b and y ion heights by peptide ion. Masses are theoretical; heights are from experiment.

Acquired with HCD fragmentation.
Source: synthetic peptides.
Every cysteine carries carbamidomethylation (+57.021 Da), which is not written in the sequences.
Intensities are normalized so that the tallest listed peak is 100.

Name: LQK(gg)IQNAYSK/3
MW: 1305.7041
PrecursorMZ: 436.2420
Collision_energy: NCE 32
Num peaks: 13
147.11 79 y1
234.14 100 y2
242.15 61 b2
242.65 14 b3++
397.21 81 y3
468.25 64 y4
484.29 66 b3
533.29 12 y8++
580.81 7 b9++
582.29 71 y5
597.37 23 b4
710.35 59 y6
823.43 19 y7

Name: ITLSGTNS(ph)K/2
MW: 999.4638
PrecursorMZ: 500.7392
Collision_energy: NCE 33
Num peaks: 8
147.11 30 y1
215.14 80 b2
529.20 8 y4
586.22 32 y5
673.26 100 y6
687.37 37 b7
786.34 71 y7
887.39 67 y8

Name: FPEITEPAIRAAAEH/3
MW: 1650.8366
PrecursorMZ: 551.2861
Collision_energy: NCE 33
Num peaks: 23
156.08 93 y1
245.13 25 b2
285.12 7 y2
356.16 7 y3
374.17 25 b3
468.26 100 y9++
487.26 5 b4
498.23 3 y5
532.78 16 y10++
583.30 63 y11++
639.84 62 y12++
654.33 5 y6
684.37 1 b13++
704.36 41 y13++
717.35 1 b6
748.89 3 b14++
752.89 8 y14++
767.42 3 y7
838.45 3 y8
935.51 45 y9
1064.55 7 y10
1165.60 11 y11
1278.68 1 y12

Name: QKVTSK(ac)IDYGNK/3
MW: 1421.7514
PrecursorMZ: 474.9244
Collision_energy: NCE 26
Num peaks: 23
147.11 8 y1
241.12 1 y4++
257.16 1 b2
261.16 5 y2
298.64 2 y5++
318.18 19 y3
355.18 6 y6++
356.23 4 b3
357.71 13 b6++
414.25 2 b7++
471.77 2 b8++
481.24 42 y4
483.75 3 y8++
544.31 17 b5
581.81 1 b10++
596.27 100 y5
647.85 5 y11++
709.35 50 y6
714.41 14 b6
879.46 3 y7
942.53 1 b8
966.49 3 y8
1067.54 3 y9

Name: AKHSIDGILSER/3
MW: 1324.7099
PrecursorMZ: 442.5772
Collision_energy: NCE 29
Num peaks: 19
175.12 17 y1
200.14 2 b2
252.64 12 y4++
304.16 8 y2
326.67 6 b6++
355.19 6 b7++
391.19 74 y3
411.73 9 b8++
424.23 2 b4
468.27 2 b9++
504.28 100 y4
537.31 2 b5
563.80 2 y10++
617.36 5 y5
652.34 5 b6
674.38 15 y6
709.36 22 b7
789.41 8 y7
822.45 15 b8

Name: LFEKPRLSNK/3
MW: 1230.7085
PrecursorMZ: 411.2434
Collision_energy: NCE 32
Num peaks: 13
147.11 20 y1
261.16 9 y2
348.19 3 y3
357.72 10 y6++
421.76 28 y7++
461.27 2 y4
486.29 23 b8++
543.31 2 b9++
559.82 40 y9++
617.37 3 y5
714.43 100 y6
842.52 20 y7
971.56 7 y8

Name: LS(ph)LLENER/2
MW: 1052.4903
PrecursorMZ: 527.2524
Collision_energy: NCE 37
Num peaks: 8
175.12 55 y1
281.09 9 b2
304.16 5 y2
330.67 4 y5++
418.20 49 y3
547.25 100 y4
660.33 99 y5
773.42 38 y6

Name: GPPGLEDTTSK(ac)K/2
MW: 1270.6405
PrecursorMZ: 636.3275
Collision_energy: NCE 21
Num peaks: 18
147.11 6 y1
155.08 41 b2
252.13 6 b3
309.16 3 b4
404.25 3 y3
422.24 20 b5
505.30 3 y4
551.28 9 b6
559.29 36 y10++
606.35 9 y5
607.82 20 y11++
666.31 2 b7
721.37 11 y6
850.42 26 y7
963.50 7 y8
1020.52 16 y9
1117.57 100 y10
1125.54 2 b11

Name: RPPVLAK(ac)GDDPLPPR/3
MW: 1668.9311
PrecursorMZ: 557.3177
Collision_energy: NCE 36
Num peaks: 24
175.12 19 y1
185.12 12 y3++
254.16 5 b2
272.17 13 y2
290.18 21 y5++
351.21 5 b3
369.22 80 y3
402.76 7 b7++
431.27 2 b8++
450.28 20 b4
482.31 11 y4
563.37 23 b5
579.36 100 y5
634.40 31 b6
694.39 11 y6
804.51 14 b7
809.42 5 y7
861.53 4 b8
866.44 23 y8
976.56 11 b9
1036.54 4 y9
1091.58 37 b10
1107.58 4 y10
1301.72 1 b12

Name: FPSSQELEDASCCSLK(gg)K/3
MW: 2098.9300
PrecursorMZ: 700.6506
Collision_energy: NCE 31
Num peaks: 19
147.11 75 y1
245.13 18 b2
389.25 65 y2
455.22 35 y6++
498.73 29 y7++
502.33 20 y3
589.37 61 y4
676.29 62 b6
749.40 94 y5
789.38 50 b7
909.43 87 y6
918.42 17 b8
928.41 20 y15++
976.94 16 y16++
996.46 86 y7
1033.45 100 b9
1067.50 18 y8
1104.48 17 b10
1182.52 28 y9

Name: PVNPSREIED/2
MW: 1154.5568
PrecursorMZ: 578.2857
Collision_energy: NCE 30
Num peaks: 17
134.04 6 y1
197.13 58 b2
263.09 6 y2
311.17 47 b3
326.18 2 b6++
390.70 3 b7++
423.20 4 y7++
447.25 6 b8++
480.23 7 y8++
511.77 16 b9++
661.32 2 y5
748.35 5 y6
780.40 4 b7
845.40 76 y7
893.48 7 b8
959.44 100 y8
1058.51 18 y9

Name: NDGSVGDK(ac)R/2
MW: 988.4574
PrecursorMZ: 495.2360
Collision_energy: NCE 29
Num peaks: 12
175.12 11 y1
230.08 43 b2
287.10 14 b3
308.67 3 y5++
345.22 49 y2
374.13 12 b4
460.25 9 y3
517.27 100 y4
616.34 44 y5
703.37 25 y6
760.39 61 y7
875.42 16 y8